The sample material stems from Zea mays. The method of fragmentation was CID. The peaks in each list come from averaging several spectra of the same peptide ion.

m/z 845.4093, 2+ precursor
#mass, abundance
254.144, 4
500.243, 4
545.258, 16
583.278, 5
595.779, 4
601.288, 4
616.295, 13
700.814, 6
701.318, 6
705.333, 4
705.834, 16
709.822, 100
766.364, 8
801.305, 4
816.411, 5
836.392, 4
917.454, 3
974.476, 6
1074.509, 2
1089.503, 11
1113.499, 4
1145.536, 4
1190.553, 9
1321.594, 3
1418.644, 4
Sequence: GTIPMTN(deam)GTSIAPSEGR
Probability: 99%
Molecular formula: C69H116N20O27S; Monoisotopic mass: 1688.8039 Da; Matched intensity: 89%; Backbone bonds with an ion: 10 of 16; Order not shown by the fragments: G1-T2, S10-I11, P13-R17
Annotation: b3-H2O 254.144; b5 500.243; y5 545.258; b6-H2O 583.278; y12 2+ 595.779; b6 601.288; y6 616.295; y14-H2O 2+ 700.814; y14-NH3 2+ 701.318; y14 2+ 709.822; y15 2+ 766.364; y8 816.411; precursor-H2O 2+ 836.392; y9 917.454; y10 974.476; b11 1074.509; y11 1089.503; b12 1145.536; y12 1190.553; y13 1321.594; y14 1418.644